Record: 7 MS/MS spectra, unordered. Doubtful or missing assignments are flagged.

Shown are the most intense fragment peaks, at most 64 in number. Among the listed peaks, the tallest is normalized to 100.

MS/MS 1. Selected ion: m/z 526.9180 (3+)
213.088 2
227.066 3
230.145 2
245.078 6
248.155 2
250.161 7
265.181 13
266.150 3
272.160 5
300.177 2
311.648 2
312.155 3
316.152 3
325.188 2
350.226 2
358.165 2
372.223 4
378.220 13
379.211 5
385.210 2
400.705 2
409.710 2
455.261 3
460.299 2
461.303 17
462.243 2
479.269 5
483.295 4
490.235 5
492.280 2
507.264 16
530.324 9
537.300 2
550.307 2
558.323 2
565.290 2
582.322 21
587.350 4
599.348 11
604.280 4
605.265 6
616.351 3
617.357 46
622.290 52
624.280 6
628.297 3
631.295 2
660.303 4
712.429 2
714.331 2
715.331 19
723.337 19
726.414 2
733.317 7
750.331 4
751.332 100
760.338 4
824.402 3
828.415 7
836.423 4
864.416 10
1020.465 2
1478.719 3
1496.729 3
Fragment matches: 265.181 (y2), 461.303 (y4), 628.297 (y5), 715.331 (y6), 358.165 (y6^2), 828.415 (y7), 250.161 (b2), 378.220 (b3), 507.264 (b4), 622.290 (b5), 311.648 (b5^2), 751.332 (b6), 864.416 (b7), 248.155 (y2-NH3), 530.324 (y5-H3PO4), 617.357 (y6-H3PO4), 490.235 (b4-NH3), 604.280 (b5-H2O), 605.265 (b5-NH3), 733.317 (b6-H2O), 1020.465 (b9-H3PO4), 350.226 (a3), 479.269 (a4), 723.337 (a6), 836.423 (a7), 227.066 (int. ED-H2O), 245.078 (int. ED)
Shortlist:
1. R(+6.02)SQEDEISS(+79.97)PVNK(+4.03) | almost certain, 98%
PTMs: a heavy SILAC label on R1, phosphorylation on S9 and a SILAC label on K13; Mass error: -0.6 ppm; Order not fixed by the main ion series: R1-S2, P10-V11, N12-K13

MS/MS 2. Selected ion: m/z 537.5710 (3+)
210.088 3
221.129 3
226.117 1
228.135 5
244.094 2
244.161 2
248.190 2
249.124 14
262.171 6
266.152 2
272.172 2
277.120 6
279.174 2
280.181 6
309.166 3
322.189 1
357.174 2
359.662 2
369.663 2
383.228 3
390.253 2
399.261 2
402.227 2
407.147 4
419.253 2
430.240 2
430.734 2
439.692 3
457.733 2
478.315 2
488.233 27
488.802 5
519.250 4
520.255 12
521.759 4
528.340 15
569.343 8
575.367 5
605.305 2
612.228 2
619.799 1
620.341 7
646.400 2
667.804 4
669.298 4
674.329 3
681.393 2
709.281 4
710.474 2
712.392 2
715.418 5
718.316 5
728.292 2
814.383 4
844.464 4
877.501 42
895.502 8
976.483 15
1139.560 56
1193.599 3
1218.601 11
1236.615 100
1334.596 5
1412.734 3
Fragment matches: 528.340 (y4), 322.189 (y5^2), 1334.596 (y11), 667.804 (y11^2), 277.120 (b2), 712.392 (y6-H3PO4), 457.733 (y8-H3PO4^2), 521.759 (y9-H3PO4^2), 1139.560 (y10-H3PO4), 1236.615 (y11-H3PO4), 669.298 (b6-NH3), 249.124 (a2)
Shortlist:
1. FEPPQSDS(+79.97)DGQR(+6.02)R(+6.02) | about even, 55%
2. FEPPQS(+79.97)DSDGQR(+6.02)R(+6.02) | about even, 45%
The doubt is over which residue is modified.

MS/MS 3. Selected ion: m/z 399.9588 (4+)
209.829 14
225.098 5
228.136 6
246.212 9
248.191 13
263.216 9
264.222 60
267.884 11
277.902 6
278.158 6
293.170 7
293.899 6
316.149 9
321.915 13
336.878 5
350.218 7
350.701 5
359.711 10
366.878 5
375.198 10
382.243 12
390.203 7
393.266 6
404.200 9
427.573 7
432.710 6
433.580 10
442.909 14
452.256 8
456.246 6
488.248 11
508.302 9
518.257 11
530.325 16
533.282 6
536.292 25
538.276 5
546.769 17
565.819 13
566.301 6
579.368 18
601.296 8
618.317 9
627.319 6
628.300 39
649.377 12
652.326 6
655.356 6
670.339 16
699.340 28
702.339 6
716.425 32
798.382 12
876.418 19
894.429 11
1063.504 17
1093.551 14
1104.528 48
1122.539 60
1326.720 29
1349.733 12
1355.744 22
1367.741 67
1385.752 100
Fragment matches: 264.222 (y2), 393.266 (y3), 579.368 (y5), 716.425 (y6), 508.302 (y8^2), 565.819 (y9^2), 246.212 (y2-H2O), 1385.752 (y12-H3PO4), 618.317 (b11-H3PO4^2), 316.149 (int. SVE)
Shortlist:
1. LS(+79.97)SVDR(+6.02)HHSVEIK(+4.03) | more likely than not, 65%
2. LSS(+79.97)VDR(+6.02)HHSVEIK(+4.03) | less likely, 35%
The doubt is over which residue is modified.

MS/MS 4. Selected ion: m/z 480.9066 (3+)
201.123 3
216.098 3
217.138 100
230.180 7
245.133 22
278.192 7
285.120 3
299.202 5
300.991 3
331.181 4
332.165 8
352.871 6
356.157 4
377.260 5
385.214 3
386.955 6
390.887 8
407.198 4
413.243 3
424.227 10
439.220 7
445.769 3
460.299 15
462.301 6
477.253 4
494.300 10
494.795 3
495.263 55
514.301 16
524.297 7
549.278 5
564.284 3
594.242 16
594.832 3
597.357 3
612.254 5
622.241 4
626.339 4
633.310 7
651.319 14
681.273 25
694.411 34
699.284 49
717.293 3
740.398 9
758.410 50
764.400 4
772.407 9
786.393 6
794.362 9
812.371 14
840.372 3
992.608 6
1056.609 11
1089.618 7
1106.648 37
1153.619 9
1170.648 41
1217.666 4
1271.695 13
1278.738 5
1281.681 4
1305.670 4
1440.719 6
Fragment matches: 278.192 (y2), 377.260 (y3), 524.297 (y4), 331.181 (y5^2), 758.410 (y6), 445.769 (y7^2), 494.300 (y8^2), 460.299 (y4-CH4SO), 597.357 (y5-CH4SO), 694.411 (y6-CH4SO), 1056.609 (y9-H3PO4), 1170.648 (y10-H3PO4), 1271.695 (y11-H3PO4), 1305.670 (y11-CH4SO), 356.157 (b4-H3PO4), 1440.719 (prec)
Shortlist:
1. ATNS(+79.97)PK(+4.03)PHM(+15.99)VPR(+6.02) | about even, 60%
2. AT(+79.97)NSPK(+4.03)PHM(+15.99)VPR(+6.02) | less likely, 35%
The doubt is over which residue is modified.

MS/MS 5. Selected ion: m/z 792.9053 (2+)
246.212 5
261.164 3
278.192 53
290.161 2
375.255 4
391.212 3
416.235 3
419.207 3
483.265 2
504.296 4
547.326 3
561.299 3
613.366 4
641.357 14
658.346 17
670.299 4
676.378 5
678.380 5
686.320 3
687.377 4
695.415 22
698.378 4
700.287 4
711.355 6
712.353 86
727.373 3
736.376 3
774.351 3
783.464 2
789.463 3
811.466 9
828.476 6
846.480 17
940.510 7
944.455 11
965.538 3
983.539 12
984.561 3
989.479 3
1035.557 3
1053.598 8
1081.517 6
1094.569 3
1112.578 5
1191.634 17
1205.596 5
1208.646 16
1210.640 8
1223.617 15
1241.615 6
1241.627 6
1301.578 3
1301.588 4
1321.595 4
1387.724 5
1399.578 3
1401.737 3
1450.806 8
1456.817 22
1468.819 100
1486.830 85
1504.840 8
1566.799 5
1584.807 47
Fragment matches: 278.192 (y2), 774.351 (y6), 944.455 (y8), 1081.517 (y9), 670.299 (y11^2), 246.212 (b2), 375.255 (b3), 504.296 (b4), 641.357 (b5), 698.378 (b6), 811.466 (b7), 940.510 (b8), 1053.598 (b9), 261.164 (y2-NH3), 547.326 (y5-H3PO4), 676.378 (y6-H3PO4), 789.463 (y7-H3PO4), 846.480 (y8-H3PO4), 983.539 (y9-H3PO4), 1112.578 (y10-H3PO4), 1241.627 (y11-H3PO4), 1321.595 (y11-H2O), 687.377 (y12-H3PO4^2), 613.366 (a5), 783.464 (a7), 1584.807 (prec), 391.212 (int. K(+4.03)EE)
Shortlist:
1. LK(+4.03)EEHGIELSS(+79.97)PR(+6.02) | highly likely, 95%
PTMs: a SILAC label on K2, phosphorylation on S11 and a heavy SILAC label on R13; Mass error: +0.4 ppm; Order not fixed by the main ion series: L1-K2, S10-S11, P12-R13

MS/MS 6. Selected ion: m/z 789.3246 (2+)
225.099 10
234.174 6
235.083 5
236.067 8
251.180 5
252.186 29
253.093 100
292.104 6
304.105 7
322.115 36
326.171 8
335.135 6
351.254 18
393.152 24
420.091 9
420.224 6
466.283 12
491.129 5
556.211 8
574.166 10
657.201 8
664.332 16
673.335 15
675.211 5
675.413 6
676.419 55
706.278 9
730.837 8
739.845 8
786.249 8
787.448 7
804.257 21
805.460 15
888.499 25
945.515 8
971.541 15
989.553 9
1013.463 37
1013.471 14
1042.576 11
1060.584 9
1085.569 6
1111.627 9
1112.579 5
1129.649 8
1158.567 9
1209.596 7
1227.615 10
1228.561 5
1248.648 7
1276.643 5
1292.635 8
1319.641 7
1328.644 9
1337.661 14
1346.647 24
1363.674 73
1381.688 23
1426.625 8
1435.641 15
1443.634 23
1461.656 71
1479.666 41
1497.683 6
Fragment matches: 252.186 (y2), 351.254 (y3), 466.283 (y4), 676.419 (y6), 805.460 (y7), 1158.567 (y10), 253.093 (b2), 420.091 (b3), 491.129 (b4), 234.174 (y2-H2O), 787.448 (y7-H2O), 888.499 (y8-H3PO4), 989.553 (y9-H3PO4), 1060.584 (y10-H3PO4), 235.083 (b2-H2O), 322.115 (b3-H3PO4), 393.152 (b4-H3PO4), 574.166 (b5-H2O), 675.211 (b6-H3PO4), 804.257 (b7-H3PO4), 225.099 (a2), 326.171 (int. PLD)
Shortlist:
1. DHS(+79.97)ATT(+79.97)EPLDVTK(+4.03) | highly likely, 85%
2. DHS(+79.97)AT(+79.97)TEPLDVTK(+4.03) | less likely, 15%
The doubt is over which residue is modified.
PTMs: phosphorylation on S3, phosphorylation on T6 and a SILAC label on K13; Mass error: -0.9 ppm; Order not fixed by the main ion series: D1-H2, T5-T6, P8-L9, T12-K13

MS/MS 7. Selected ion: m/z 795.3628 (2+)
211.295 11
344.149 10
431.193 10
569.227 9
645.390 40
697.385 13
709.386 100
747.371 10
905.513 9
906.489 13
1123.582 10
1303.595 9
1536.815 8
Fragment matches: 709.386 (y6), 905.513 (y8), 1303.595 (y12), 431.193 (b5), 645.390 (y6-CH4SO)
Shortlist:
1. SAQGSSS(+79.97)PVPSM(+15.99)VQK(+4.03) | about even, 60%
2. SAQGSS(+79.97)SPVPSM(+15.99)VQK(+4.03) | less likely, 15%
3. SAQGS(+79.97)SSPVPSM(+15.99)VQK(+4.03) | less likely, 5%
The doubt is over which residue is modified.

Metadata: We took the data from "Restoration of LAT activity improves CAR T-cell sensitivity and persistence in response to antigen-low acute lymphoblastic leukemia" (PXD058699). Material from Homo sapiens was analysed. Enzyme: trypsin. The peptides were measured on Q Exactive HF-X. Fragments with a clear isotope pattern were recalculated as singly charged ions.